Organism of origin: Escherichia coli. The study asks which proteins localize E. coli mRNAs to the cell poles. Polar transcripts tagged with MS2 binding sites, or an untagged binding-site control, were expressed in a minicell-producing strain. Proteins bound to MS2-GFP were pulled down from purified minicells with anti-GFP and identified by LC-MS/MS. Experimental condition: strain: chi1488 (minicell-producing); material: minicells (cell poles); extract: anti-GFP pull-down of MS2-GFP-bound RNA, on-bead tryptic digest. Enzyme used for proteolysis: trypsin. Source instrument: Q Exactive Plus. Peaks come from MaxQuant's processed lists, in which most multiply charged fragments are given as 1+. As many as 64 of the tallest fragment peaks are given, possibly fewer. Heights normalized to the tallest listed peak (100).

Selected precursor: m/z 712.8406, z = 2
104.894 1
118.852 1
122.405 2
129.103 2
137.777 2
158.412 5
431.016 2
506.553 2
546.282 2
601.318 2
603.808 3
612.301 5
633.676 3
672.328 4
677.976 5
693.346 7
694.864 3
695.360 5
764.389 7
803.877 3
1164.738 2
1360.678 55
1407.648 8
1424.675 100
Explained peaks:
- y4, 546.282
- y5 +F, 693.346
- y6 +A, 764.389
- y10++, 603.808
- p, 1424.675
Call: M(ox)AEANKAFAHYR
Probability: 90%
Theoretical neutral mass: 1423.6667 Da
Precursor error: -0.0 ppm
Explained intensity: 51%
Protein match: Small ribosomal subunit protein uS7 (rpsG, P66607)
Precursor neutral mass: 1423.667 Da
Order not fixed by the main ion series: M1-A2, E3-K6, A9-R12